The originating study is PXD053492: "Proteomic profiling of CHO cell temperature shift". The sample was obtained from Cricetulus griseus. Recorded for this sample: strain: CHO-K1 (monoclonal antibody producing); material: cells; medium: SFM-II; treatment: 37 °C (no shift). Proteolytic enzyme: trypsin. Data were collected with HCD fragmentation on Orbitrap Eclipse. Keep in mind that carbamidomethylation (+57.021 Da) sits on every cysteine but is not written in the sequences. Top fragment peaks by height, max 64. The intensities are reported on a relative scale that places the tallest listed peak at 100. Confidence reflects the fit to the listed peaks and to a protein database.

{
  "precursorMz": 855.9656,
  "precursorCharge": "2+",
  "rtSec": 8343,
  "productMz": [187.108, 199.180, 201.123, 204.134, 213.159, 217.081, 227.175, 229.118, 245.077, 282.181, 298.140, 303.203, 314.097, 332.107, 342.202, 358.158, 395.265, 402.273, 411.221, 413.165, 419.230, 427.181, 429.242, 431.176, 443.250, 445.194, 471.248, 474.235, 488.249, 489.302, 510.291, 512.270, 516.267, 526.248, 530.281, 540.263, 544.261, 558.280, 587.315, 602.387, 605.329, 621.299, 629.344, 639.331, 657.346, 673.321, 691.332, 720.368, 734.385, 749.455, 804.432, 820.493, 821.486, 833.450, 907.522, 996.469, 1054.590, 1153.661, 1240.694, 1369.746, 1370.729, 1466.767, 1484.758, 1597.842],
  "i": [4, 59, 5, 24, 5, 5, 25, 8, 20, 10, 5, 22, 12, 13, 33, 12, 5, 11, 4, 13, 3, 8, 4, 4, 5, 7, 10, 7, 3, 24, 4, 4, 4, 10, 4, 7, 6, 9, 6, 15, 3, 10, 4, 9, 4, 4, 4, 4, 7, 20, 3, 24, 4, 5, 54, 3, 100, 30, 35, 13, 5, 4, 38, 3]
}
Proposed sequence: LLDESVFSAFLSVVGK
Assignment confidence: 99%
Alternative assignments: none
Molecular formula: C80H127N17O24
Error: -4.3 ppm
Share of listed intensity explained: 81%
Bond coverage: 14 of 15
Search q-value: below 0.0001
Organism: Cricetulus griseus
Observed mass: 1709.917 Da
Order not shown by the fragments: G15-K16
Ion assignments:
- y2-NH3, 187.108
- a2, 199.180
- int LS, 201.123
- y2, 204.134
- int ES, 217.081
- b2, 227.175
- int LD, 229.118
- int DE, 245.077
- y3, 303.203
- int DES-H2O, 314.097
- int DES, 332.107
- b3, 342.202
- int LDE, 358.158
- y4, 402.273
- int SAFL, 419.230
- int DESV, 431.176
- a4, 443.250
- int LDES, 445.194
- b4, 471.248
- y5, 489.302
- a5, 530.281
- b5-H2O, 540.263
- b5, 558.280
- y6, 602.387
- b6-H2O, 639.331
- b6, 657.346
- y7, 749.455
- y8, 820.493
- y9, 907.522
- y10, 1054.590
- y11, 1153.661
- y12, 1240.694
- y13, 1369.746
- y14, 1484.758
- y15, 1597.842